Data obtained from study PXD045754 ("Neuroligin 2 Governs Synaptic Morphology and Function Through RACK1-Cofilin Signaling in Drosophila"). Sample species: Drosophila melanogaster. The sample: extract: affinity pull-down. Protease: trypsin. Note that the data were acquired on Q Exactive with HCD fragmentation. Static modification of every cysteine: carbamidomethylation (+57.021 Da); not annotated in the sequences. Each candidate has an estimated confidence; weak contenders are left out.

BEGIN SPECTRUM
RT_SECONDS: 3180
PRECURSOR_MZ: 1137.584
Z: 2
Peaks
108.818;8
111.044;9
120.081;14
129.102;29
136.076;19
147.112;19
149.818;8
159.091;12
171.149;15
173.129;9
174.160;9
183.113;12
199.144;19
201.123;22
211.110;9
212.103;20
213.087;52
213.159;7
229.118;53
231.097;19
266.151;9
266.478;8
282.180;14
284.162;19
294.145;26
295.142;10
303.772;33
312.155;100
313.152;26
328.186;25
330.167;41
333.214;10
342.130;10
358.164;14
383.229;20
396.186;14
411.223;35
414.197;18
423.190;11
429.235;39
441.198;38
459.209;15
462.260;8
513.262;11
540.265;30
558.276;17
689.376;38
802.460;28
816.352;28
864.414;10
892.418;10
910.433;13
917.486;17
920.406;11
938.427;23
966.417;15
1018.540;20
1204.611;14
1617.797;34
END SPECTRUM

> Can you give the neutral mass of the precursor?
From (m/z − 1.00728) × 2 we get 2273.153 Da.

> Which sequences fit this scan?
1. ETVVEVPNTTWTDIGGLESVK, high, 99%

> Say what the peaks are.
129.102 y1-H2O; 147.112 y1; 159.091 W immonium; 171.149 int. VV-CO; 173.129 int. TV-CO; 183.113 int. TV-H2O; 199.144 int. VV; 201.123 int. TV; 212.103 int. PN; 213.087 b2-H2O; 229.118 int. VE; 231.097 b2; 312.155 b3-H2O; 313.152 int. PNT; 328.186 int. VVE; 330.167 b3; 333.214 y3; 411.223 b4-H2O; 414.197 int. PNTT; 429.235 b4; 462.260 y4; 540.265 b5-H2O; 558.276 b5; 689.376 y7; 802.460 y8; 917.486 y9; 1018.540 y10; 1204.611 y11; 1617.797 y15

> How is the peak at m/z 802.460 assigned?
Peak at m/z 802.460, assigned y8: the last 8 residues (IGGLESVK), charge 1+.

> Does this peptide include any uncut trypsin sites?
No site was missed.

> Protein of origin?
Transitional endoplasmic reticulum ATPase TER94 (TER94, Q7KN62), residues 463 to 483; number of other genes with the same peptide: 1.